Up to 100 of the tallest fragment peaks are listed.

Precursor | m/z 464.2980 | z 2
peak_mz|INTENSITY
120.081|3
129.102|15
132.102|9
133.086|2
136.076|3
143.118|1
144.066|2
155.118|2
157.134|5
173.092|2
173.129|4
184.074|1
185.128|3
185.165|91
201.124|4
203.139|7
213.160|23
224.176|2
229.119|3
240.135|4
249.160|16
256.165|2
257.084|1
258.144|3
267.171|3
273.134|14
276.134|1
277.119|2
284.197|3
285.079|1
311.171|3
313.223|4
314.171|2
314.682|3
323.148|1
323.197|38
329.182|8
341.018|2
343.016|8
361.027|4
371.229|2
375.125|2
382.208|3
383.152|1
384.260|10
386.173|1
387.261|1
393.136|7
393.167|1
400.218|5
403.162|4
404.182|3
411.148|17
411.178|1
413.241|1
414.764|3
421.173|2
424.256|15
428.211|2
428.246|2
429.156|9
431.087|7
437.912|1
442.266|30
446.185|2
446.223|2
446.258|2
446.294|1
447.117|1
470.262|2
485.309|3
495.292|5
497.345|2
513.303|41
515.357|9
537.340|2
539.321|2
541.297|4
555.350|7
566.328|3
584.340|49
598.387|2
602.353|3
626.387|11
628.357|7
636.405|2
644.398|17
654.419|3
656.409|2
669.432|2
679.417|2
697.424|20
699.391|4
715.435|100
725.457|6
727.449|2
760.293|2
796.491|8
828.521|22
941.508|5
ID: VLAEKLAAI
Probability: 99%
Lower-ranked matches: none close
Formula: C43H78N10O12; Monoisotopic mass: 926.5801 Da; Precursor mass error: +1.5 ppm; Explained intensity: 51%; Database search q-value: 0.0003; Protein match: Plectin (PLEC, Q15149); Position in protein: 1971-1979; Protein's organism: Homo sapiens; Order not fixed by the main ion series: none
Fragment ions: 132.102 [y1] | 185.128 [y2-H2O] | 185.165 [a2] | 203.139 [y2] | 213.160 [b2] | 240.135 [int EK-H2O] | 256.165 [y3-H2O] | 258.144 [int EK] | 284.197 [b3] | 311.171 [int AEK-H2O] | 313.223 [int KLA] | 314.171 [int LAE] | 329.182 [int AEK] | 371.229 [int EKL] | 384.260 [int KLAA] | 387.261 [y4] | 413.241 [b4] | 414.764 [y8^2+] | 442.266 [int LAEK] | 515.357 [y5] | 626.387 [y6-H2O] | 636.405 [b6-H2O] | 644.398 [y6] | 654.419 [b6] | 697.424 [y7-H2O] | 715.435 [y7] | 725.457 [b7] | 796.491 [b8] | 828.521 [y8]

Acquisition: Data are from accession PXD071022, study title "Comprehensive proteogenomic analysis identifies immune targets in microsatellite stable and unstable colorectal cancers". The sample analysed here came from Homo sapiens. Sample conditions: material: primary tumor tissue (rectum); clinical group: rectum adenocarcinoma; extract: HLA class I peptides (W6/32 immunoprecipitation). Sample preparation did not include digestion with a protease. Measurements were performed with Orbitrap Ascend as the instrument.